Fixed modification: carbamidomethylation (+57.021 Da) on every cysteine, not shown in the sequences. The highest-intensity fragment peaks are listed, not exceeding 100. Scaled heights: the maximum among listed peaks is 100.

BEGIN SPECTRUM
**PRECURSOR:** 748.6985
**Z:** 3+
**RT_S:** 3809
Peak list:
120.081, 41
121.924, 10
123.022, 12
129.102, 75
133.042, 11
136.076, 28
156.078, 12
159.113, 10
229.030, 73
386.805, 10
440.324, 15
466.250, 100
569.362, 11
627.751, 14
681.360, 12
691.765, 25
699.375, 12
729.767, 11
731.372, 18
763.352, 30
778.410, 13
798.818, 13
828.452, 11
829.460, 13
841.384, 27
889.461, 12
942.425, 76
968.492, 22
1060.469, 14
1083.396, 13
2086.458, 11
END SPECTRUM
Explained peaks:
681.36,y5
841.38,y6
942.43,y7
440.32,b4
569.36,b5
828.45,b7
133.04,Imm-C(cam)
136.08,Imm-Y
Suggested sequence: KLVVECVM(+15.99)NNVTCTRIYE
Reliability: high, 90%
Other candidates: none found
Modifications: oxidation on M8; Elemental formula: C94H158N26O31S3; Explained intensity: 25%; Backbone bonds with an ion: 6 of 17; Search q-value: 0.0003; Protein match: Fatty acid-binding protein 5 (FABP5, Q01469); Residues: 115-132; Taxon: Homo sapiens; Measured neutral mass: 2243.074 Da; Stretches of unproven order: K1-V4, C6-V7, M8-V11, T14-E18

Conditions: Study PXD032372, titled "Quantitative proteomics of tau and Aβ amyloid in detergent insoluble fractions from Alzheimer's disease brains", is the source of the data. This one is from Homo sapiens. Sample details: material: frontal cortex; clinical group: Alzheimer's disease. Protease: Lys-N. Run on Orbitrap Eclipse, fragmented with HCD.